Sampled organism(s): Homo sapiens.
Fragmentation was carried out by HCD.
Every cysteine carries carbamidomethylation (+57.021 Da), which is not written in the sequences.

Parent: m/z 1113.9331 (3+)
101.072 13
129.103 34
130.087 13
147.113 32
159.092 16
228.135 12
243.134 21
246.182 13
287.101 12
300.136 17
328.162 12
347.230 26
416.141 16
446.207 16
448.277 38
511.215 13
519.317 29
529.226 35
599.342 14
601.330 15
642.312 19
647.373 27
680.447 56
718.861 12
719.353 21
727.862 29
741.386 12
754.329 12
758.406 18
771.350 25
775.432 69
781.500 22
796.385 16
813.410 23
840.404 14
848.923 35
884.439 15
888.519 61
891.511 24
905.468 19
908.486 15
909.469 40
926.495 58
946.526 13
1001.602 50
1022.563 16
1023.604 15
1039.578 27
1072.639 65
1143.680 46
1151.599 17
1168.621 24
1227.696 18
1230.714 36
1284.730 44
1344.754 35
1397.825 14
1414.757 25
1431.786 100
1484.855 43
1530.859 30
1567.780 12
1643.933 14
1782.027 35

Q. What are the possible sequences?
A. QAQKDELILEGNDIELVSNSAALIQQATTVK (99%)

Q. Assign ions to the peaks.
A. 101.072 (a1), 129.103 (y1-H2O), 130.087 (y1-NH3), 147.113 (y1), 243.134 (internal-EL), 246.182 (y2), 287.101 (internal-GND), 328.162 (b3), 347.230 (y3), 416.141 (internal-EGND), 448.277 (y4), 519.317 (y5), 647.373 (y6), 718.861 (b13-H2O++), 719.353 (b13-NH3++), 727.862 (b13++), 758.406 (y7-NH3), 775.432 (y7), 796.385 (b7-NH3), 813.410 (b7), 840.404 (b15-NH3++), 848.923 (b15++), 888.519 (y8), 905.468 (b16++), 908.486 (b8-H2O), 909.469 (b8-NH3), 926.495 (b8), 1001.602 (y9), 1022.563 (b9-NH3), 1039.578 (b9), 1072.639 (y10), 1143.680 (y11), 1151.599 (b10-NH3), 1168.621 (b10), 1230.714 (y12), 1344.754 (y13), 1414.757 (y14-NH3), 1431.786 (y14), 1530.859 (y15), 1643.933 (y16)

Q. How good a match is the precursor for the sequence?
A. The mass error is +6.1 ppm, as the calculated m/z is 1113.9263.